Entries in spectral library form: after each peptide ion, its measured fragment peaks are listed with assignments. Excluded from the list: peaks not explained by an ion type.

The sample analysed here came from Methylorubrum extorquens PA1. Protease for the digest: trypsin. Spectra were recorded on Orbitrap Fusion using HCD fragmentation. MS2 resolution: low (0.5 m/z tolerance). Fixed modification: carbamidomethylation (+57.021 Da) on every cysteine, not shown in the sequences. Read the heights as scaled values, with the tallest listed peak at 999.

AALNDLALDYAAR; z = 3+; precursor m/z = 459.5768
136.2 | 816 <immonium Y> / 143.1 | 999 <b2> / 157.1 | 286 <y1-H2O> / 175.2 | 327 <y1> / 229.1 | 273 <y2-NH3> /
246.0 | 235 <y2> / 300.1 | 175 <y3-NH3 or b6²⁺> / 317.1 | 491 <y3> / 468.3 | 130 <b5-NH3> / 480.2 | 963 <y4> /
481.2 | 152 <y4 iso1> / 485.2 | 200 <b5> / 595.4 | 975 <y5> / 596.3 | 257 <y5 iso1> / 708.4 | 398 <y6> /
709.4 | 160 <y6 iso1> / 779.5 | 206 <y7>
Probability: 99%

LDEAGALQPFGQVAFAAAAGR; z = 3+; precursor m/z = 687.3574
120.1 | 398 <immonium F> / 175.1 | 163 <y1> / 229.1 | 284 <b2> / 374.2 | 153 <y4> / 429.2 | 196 <b4> /
445.2 | 613 <y5> / 516.4 | 550 <y6> / 529.3 | 177 <a6> / 557.5 | 209 <b6> / 632.0 | 227 <y13²⁺> /
663.4 | 588 <y7> / 670.3 | 338 <b7> / 734.5 | 999 <y8> / 735.4 | 161 <y8 iso1> / 773.0 | 158 <b15²⁺> /
798.6 | 249 <b8> / 833.6 | 333 <y9> / 1018.7 | 162 <y11>
Probability: 99%

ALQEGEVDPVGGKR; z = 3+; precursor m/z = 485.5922
157.2 | 702 <a2 or y1-H2O> / 175.2 | 144 <y1> / 185.0 | 286 <b2> / 307.3 | 711 <y6²⁺> / 414.4 | 123 <y8²⁺> /
417.2 | 619 <y4> / 461.5 | 165 <b9-H2O²⁺> / 498.4 | 135 <y5-H2O or y10-H2O²⁺> / 507.4 | 196 <y10²⁺> / 516.4 | 173 <y5> /
571.7 | 175 <y11²⁺> / 613.4 | 999 <y6> / 614.5 | 180 <y6 iso1> / 627.1 | 829 <y12-H2O²⁺> / 635.8 | 168 <y12²⁺> /
728.4 | 312 <y7> / 827.6 | 164 <y8> / 1013.5 | 137 <y10>
Probability: 99%

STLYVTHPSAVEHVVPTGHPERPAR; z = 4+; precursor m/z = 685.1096
189.2 | 96 <b2> / 284.1 | 390 <b3-H2O> / 485.1 | 111 <y13³⁺> / 559.4 | 497 <y10²⁺> / 609.3 | 762 <y11²⁺> /
646.3 | 712 <y18³⁺> / 658.7 | 289 <y12²⁺> / 692.2 | 417 <y19³⁺> / 712.2 | 95 <b13²⁺> / 725.7 | 281 <y20³⁺ or y6> /
758.7 | 501 <y21³⁺> / 812.9 | 498 <y22³⁺> / 920.4 | 96 <y17²⁺> / 968.9 | 999 <y18²⁺>
Probability: 99%